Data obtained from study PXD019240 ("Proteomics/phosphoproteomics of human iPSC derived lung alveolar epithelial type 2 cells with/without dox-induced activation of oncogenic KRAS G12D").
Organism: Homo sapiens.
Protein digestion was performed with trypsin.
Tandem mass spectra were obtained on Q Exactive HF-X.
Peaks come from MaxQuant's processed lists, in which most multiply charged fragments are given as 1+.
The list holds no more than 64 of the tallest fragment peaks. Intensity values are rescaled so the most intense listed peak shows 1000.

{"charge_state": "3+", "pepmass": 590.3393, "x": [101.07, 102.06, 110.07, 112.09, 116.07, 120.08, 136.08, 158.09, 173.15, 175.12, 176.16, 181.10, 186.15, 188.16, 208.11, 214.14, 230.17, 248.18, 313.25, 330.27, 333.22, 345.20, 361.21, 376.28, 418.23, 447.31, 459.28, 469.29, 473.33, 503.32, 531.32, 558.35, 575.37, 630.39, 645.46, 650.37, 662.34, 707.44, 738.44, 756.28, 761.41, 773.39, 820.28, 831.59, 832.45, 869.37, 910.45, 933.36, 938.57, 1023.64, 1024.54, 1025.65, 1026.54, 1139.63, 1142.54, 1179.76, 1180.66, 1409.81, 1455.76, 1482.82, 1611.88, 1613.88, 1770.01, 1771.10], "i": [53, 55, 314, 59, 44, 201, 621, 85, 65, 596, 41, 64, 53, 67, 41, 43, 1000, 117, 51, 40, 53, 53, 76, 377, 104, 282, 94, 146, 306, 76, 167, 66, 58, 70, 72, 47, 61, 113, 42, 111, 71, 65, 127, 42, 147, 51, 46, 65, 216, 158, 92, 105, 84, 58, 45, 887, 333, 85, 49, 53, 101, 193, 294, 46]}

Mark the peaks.
tag ion	230.17
imm(Y)	136.08
y1	175.12
b3	531.32
b6	832.45
y5++	469.29
b2	418.23
y1-NH3	158.09
b1	361.21
a3	503.32
y3	645.46
b4	630.39
imm(R-NH3)	112.09
y7	1139.63
imm(E)	102.06
a1	333.22
internal-YEK(tmt)	650.37

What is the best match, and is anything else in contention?
(tmt)-MGIVSDYEK(tmt)IR
Match probability: 0.99

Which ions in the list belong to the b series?
b1, b2, b3, b4 and b6.

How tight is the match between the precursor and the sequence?
Calculation gives m/z 590.3392, hence an error of +0.1 ppm.

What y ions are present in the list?
y1, y3, y5 and y7.